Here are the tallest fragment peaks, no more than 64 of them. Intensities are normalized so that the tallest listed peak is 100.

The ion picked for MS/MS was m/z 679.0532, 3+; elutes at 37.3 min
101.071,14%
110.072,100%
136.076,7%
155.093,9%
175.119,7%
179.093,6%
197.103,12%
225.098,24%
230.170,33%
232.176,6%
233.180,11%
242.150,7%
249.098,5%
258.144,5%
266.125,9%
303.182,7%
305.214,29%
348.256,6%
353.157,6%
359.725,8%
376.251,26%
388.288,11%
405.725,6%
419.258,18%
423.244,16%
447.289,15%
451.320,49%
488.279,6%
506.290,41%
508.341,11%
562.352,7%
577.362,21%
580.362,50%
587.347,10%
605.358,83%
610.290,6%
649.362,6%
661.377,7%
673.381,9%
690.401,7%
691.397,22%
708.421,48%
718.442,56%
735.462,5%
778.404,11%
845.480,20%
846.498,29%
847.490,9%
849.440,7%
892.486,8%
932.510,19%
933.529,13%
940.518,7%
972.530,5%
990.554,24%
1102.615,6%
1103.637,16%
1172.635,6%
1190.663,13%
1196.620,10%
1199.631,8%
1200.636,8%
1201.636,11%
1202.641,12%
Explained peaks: y1 at 451.320; y2 at 580.362; y3 at 708.421; y4 at 845.480; y4++ at 423.244; y5 at 932.510; y7 at 1102.615; b1 at 419.258; b2 at 506.290; b3 at 605.358; b4 at 718.442; b5 at 846.498; b6 at 933.529; b7 at 990.554; b8 at 1103.637; b9 at 1190.663; y2-H2O at 562.352; y3-NH3 at 691.397; b2-H2O at 488.279; b3-H2O at 587.347; a3 at 577.362; precursor-NH3+++ at 673.381; int SH-CO at 197.103; int SH at 225.098; int LQ at 242.150; int SGL at 258.144; int HQ at 266.125; int SHQ at 353.157; Imm-Q at 101.071; Imm-H at 110.072; whole tag at 305.214
Candidate sequences: {"[+304.2071]-NSVLQSGLSHQEK[+304.2071]": "99%"}
Molecular formula: C75[13C]14H149N21[15N]4O28 | Monoisotopic mass: 2034.1355 Da | Mass error: +1.1 ppm | Matched intensity: 72% | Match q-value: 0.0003 | Source protein: AMP deaminase 3 (AMPD3, Q01432) | Position in protein: 699-711 | Taxon: Homo sapiens | Precursor neutral mass: 2034.138 Da | Residues whose order the peaks leave open: none

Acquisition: This one is from Homo sapiens. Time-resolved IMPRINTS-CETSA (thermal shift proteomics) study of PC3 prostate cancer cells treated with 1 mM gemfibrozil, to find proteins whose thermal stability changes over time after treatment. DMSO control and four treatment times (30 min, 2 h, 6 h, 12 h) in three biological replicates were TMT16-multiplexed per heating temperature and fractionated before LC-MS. Experimental condition: strain: PC3; fraction: 12. Protease used: trypsin. Spectra were recorded on Q Exactive using HCD fragmentation.